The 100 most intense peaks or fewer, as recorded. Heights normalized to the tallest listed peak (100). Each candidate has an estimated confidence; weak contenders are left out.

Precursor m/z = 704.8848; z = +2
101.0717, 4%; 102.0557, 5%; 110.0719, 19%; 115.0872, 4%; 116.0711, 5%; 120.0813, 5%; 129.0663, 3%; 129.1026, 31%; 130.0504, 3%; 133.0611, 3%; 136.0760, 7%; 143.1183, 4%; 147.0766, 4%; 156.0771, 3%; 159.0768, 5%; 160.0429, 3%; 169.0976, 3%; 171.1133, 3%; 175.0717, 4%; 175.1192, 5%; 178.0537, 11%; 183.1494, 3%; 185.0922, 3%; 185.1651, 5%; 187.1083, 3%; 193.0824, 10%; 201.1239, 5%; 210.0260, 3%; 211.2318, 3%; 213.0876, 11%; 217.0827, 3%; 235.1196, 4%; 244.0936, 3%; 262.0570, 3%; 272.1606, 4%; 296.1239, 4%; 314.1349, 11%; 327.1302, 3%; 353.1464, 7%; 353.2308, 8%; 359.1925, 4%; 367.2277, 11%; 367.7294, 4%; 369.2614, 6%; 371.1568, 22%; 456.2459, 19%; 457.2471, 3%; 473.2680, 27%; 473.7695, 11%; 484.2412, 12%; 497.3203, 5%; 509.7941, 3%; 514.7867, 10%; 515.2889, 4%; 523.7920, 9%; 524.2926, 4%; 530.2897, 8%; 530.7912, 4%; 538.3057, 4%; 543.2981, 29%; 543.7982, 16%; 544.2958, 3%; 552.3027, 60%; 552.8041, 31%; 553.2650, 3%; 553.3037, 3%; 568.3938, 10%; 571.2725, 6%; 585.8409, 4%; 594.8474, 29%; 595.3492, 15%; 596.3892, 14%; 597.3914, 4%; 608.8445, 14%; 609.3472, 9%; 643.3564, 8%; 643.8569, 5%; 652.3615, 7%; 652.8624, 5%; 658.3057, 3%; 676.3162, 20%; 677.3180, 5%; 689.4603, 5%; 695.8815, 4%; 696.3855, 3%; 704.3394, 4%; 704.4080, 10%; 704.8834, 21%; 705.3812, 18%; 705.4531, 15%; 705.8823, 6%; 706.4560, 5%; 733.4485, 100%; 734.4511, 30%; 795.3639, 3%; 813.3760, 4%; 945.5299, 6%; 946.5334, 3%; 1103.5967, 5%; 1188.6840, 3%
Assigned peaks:
Imm-Q: 101.07
Imm-H: 110.07
internal GI-CO: 143.12
internal TG: 159.08
internal GI: 171.11
y2-H2O: 175.07
internal PD-CO: 185.09
a2: 185.17
y2: 193.08
internal IS: 201.12
internal PD: 213.09
internal DT: 217.08
internal HP: 235.12
internal TGI: 272.16
internal PDT-H2O: 296.12
internal PDT: 314.13
internal TGIS: 359.19
b6^2: 367.23
b6^2+i: 367.73
b3: 369.26
internal PDTG: 371.16
b8^2: 473.27
b8^2+i: 473.77
internal PDTGI: 484.24
b4: 497.32
b9-H2O^2: 514.79
b9-H2O^2+i: 515.29
b9^2: 523.79
b9^2+i: 524.29
b10-H2O^2: 543.30
b10-H2O^2+i: 543.80
b10-H2O^2+2i: 544.30
b10^2: 552.30
b10^2+i: 552.80
b10^2+2i: 553.30
a5: 568.39
internal PDTGIS: 571.27
b5: 596.39
b5+i: 597.39
b11^2: 608.84
b11^2+i: 609.35
b12-H2O^2: 643.36
b12-H2O^2+i: 643.86
b12^2: 652.36
b12^2+i: 652.86
y7-H2O: 658.31
y7: 676.32
y7+i: 677.32
parent-H2O^2: 695.88
parent-H2O^2+i: 696.39
parent^2: 704.88
parent^2+i: 705.38
a6: 705.45
parent^2+2i: 705.88
a6+i: 706.46
b6: 733.45
b6+i: 734.45
y8-H2O: 795.36
y8: 813.38
b8: 945.53
b8+i: 946.53
b10: 1103.60
Best hit: VLRQVHPDTGISS (99%)
Mods: none; Elemental formula: C60H101N19O20; Monoisotopic mass: 1407.7470 Da; Error: +5.7 ppm; Share of listed intensity explained: 74%; Bond coverage: 9 of 12; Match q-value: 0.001; Neutral mass: 1407.755 Da; Order not fixed by the main ion series: V1-R3, P7-D8

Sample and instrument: This one is from Macrostomum lignano. Recorded for this sample: strain: DV1; material: tail tissue; extract: deglycosylated. Enzyme used for proteolysis: Lys-N. Instrument = Q Exactive; fragmentation = HCD.